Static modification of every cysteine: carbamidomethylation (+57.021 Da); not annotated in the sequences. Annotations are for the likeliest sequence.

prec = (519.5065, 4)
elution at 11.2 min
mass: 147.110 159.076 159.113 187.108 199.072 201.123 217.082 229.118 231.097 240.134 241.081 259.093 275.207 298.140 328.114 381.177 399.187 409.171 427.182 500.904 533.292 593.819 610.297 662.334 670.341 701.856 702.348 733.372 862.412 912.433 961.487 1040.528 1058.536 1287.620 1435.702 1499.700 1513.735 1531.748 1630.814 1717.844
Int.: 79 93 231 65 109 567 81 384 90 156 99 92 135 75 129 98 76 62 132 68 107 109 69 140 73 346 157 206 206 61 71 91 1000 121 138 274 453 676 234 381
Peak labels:
147.11  y1
159.11  internal SV-CO
187.11  internal SV
199.07  internal ES-H2O
201.12  a2
217.08  internal ES
229.12  b2
231.10  internal EE-CO
241.08  internal EE-H2O
259.09  internal EE
275.21  y2
427.18  b4-H2O
533.29  y4
593.82  y10^2
662.33  y5
701.86  y12^2
733.37  y6
862.41  y7
961.49  y8
1040.53  y9-H2O
1058.54  y9
1513.74  y13-H2O
1531.75  y13
1630.81  y14
1717.84  y15
Peptide: VEESVESEKPVEAEEEKK (confident, 99%)
Share of listed intensity explained: 79% | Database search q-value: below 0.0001 | Taxon: Sordaria macrospora | Observed mass: 2073.997 Da

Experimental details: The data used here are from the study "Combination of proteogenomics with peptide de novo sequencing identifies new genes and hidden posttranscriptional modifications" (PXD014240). In terms of species, the sample is from Sordaria macrospora. Sample conditions: strain: R19027 (wild type); genotype: wild type; genome: PRJNA391581; material: mycelium; time: 7 days; medium: BMM liquid medium; method: trypsin digestion, pH 8. Protease: trypsin.